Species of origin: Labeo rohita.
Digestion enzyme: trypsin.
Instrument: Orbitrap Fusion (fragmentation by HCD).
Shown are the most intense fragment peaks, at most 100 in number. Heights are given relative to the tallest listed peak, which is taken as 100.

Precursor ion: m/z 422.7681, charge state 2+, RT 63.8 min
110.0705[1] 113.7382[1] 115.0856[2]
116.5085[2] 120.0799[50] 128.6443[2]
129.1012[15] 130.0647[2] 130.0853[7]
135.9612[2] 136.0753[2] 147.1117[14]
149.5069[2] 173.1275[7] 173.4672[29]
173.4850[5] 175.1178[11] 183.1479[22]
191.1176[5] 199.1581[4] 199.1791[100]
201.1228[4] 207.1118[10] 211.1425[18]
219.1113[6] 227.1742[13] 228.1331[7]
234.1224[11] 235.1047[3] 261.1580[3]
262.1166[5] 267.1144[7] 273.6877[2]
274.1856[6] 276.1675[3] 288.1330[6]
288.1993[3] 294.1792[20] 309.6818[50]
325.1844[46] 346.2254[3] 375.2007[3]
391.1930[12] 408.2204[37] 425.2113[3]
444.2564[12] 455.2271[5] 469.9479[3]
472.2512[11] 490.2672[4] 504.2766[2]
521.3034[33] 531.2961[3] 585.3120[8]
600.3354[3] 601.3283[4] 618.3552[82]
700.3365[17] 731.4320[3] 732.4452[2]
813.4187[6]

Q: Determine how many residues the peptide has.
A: Number of residues: 7.

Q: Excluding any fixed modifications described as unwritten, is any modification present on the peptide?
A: None.

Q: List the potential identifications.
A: LLPLNFK
Conf.: firm

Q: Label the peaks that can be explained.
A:
- imm F, 120.08
- y1-H2O, 129.10
- y1-NH3, 130.09
- y1, 147.11
- internal LP-CO, 183.15
- a2, 199.18
- internal LP, 211.14
- b2, 227.17
- internal LN, 228.13
- internal NF-CO, 234.12
- y4²⁺, 261.16
- internal NF, 262.12
- y2-H2O, 276.17
- y2, 294.18
- y5²⁺, 309.68
- internal PLN, 325.18
- internal LNF, 375.20
- y3-NH3, 391.19
- y3, 408.22
- internal PLNF, 472.25
- y4-NH3, 504.28
- y4, 521.30
- y5-NH3, 601.33
- y5, 618.36
- y6, 731.43

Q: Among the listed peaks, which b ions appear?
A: b2.

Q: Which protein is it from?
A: Antithrombin-III (ROHU_025022, A0A498MH64), residues 186 to 192; it is shared, with other genes numbering 1.

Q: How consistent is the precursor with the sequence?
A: The calculated m/z is 422.7682, so the error is -0.2 ppm.